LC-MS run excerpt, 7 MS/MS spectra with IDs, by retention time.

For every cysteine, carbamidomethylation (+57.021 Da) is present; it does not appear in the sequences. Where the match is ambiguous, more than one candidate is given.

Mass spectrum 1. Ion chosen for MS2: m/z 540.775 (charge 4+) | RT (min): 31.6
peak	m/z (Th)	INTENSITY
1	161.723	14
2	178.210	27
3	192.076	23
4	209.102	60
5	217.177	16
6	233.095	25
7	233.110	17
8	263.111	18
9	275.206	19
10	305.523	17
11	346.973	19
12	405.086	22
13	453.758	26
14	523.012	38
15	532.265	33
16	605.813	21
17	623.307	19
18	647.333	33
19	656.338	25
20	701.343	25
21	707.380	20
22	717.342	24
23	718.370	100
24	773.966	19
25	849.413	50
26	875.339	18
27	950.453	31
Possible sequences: {"AHAGKLENIFETMGQEEKK": "90%"}
Chemical formula: C93H150N26O31S | Explained intensity: 59% | Backbone bonds with an ion: 7 of 18
Annotation: b2 209.102, int TM 233.095, y2 275.206, y18++++ 523.012, b11++ 605.813, b12-H2O++ 647.333, b12++ 656.338, y6-NH3 701.343, b7 707.380, y6 718.370, y7 849.413, y8 950.453

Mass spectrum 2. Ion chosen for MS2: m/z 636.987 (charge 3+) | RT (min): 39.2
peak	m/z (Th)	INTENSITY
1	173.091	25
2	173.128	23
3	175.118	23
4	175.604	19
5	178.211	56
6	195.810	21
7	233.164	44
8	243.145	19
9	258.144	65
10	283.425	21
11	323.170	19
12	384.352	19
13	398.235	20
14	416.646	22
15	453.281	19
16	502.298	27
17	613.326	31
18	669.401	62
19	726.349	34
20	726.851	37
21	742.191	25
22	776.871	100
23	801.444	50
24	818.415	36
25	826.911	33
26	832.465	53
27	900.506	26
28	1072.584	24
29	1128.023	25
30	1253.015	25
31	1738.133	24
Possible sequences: {"SGLVTGGEDFKEQAAMLR": "90%"}
Chemical formula: C81H133N23O28S | Explained intensity: 29% | Backbone bonds with an ion: 5 of 17
Annotation: y1 175.118, b3 258.144, y13++ 726.349, y13++ isotope 726.851, y14++ 776.871, y7 818.415

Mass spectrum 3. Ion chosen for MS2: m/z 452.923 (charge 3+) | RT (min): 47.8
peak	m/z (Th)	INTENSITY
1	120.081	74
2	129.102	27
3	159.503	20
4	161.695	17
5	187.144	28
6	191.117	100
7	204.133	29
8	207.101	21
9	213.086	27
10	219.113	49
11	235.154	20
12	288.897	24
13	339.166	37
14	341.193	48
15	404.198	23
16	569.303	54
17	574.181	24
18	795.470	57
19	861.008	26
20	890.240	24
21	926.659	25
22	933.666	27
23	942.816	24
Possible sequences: {"AFETILLDIHGK": "90%"}
Chemical formula: C63H101N15O18 | Explained intensity: 54% | Backbone bonds with an ion: 5 of 11
Annotation: immonium F 120.081, y1-H2O 129.102, a2 191.117, y2 204.133, b2 219.113, y3 341.193, y5 569.303, y7 795.470

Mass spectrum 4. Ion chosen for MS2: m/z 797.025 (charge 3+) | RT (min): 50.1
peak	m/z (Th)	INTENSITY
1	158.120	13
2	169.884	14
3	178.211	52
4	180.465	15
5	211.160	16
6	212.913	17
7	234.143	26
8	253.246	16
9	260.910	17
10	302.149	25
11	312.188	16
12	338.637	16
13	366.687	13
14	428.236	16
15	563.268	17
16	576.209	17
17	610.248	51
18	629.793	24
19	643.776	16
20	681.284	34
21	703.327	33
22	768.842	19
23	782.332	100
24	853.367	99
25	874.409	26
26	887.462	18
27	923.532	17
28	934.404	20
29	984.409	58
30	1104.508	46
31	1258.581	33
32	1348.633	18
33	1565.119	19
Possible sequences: {"GLGATGHFTFDPGFMATASCESK": "90%"}
Chemical formula: C104H153N27O34S2 | Explained intensity: 59% | Backbone bonds with an ion: 8 of 22
Annotation: y2 234.143, int PGF 302.149, y5 610.248, b13++ 629.793, y6 681.284, b14++ 703.327, b15++ 768.842, y7 782.332, y8 853.367, y9 984.409, b11 1104.508, b13 1258.581

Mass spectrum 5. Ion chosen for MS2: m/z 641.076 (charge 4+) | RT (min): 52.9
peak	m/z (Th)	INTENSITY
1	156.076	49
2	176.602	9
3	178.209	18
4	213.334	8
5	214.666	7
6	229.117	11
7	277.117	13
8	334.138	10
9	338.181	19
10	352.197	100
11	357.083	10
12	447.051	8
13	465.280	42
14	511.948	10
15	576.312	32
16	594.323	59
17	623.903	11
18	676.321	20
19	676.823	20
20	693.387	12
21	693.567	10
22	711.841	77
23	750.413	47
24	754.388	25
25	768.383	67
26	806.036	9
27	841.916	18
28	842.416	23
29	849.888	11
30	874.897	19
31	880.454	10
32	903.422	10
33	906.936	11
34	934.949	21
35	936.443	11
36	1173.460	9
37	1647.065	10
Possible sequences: {"AIQCHNKQELEALFEGVELPVH": "90%"}
Chemical formula: C113H177N31O35S | Explained intensity: 73% | Backbone bonds with an ion: 10 of 21
Annotation: y1 156.076, y3++ 176.602, int VE 229.117, int FE 277.117, int FEG 334.138, y3 352.197, y4 465.280, y5-H2O 576.312, y5 594.323, b11++ 676.321, b11++ isotope 676.823, y6 693.387, b12++ 711.841, y7 750.413, b13++ 768.383, b14++ 841.916, b14++ isotope 842.416, b16++ 934.949

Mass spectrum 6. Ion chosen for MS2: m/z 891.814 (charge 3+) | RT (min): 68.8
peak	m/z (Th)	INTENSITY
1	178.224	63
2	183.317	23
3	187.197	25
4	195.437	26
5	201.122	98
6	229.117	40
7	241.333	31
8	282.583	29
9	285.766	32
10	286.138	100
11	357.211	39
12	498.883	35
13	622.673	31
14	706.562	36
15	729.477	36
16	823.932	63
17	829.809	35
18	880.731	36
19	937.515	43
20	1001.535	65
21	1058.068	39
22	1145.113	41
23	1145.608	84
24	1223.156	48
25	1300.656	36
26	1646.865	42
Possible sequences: {"DLGVSSIELLPIHAFVNDQHLLDK": "90%"}
Chemical formula: C121H193N31O37 | Explained intensity: 56% | Backbone bonds with an ion: 6 of 23
Annotation: a2 201.122, b2 229.117, b3 286.138, y3-H2O 357.211, y14++ 823.932, y17++ 1001.535, y18++ 1058.068, y20++ 1145.113, y20++ isotope 1145.608, y22++ 1223.156, y14 1646.865

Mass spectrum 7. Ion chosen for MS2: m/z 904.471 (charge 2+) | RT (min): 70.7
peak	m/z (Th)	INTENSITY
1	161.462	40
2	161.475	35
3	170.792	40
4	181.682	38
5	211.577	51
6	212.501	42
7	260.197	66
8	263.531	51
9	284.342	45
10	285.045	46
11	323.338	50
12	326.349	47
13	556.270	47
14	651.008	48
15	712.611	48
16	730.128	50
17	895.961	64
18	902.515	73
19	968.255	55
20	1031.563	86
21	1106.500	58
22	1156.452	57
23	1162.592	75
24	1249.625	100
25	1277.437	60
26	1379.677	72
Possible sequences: {"KTSLESMEAEIESLLK": "90%"}
Chemical formula: C77H134N18O29S | Explained intensity: 36% | Backbone bonds with an ion: 6 of 15
Annotation: y2 260.197, precursor-NH3++ 895.961, y8 902.515, y9 1031.563, b10 1106.500, y10 1162.592, y11 1249.625

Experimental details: Enzyme: trypsin. The instrument was Orbitrap Fusion Lumos, and the fragmentation method was HCD.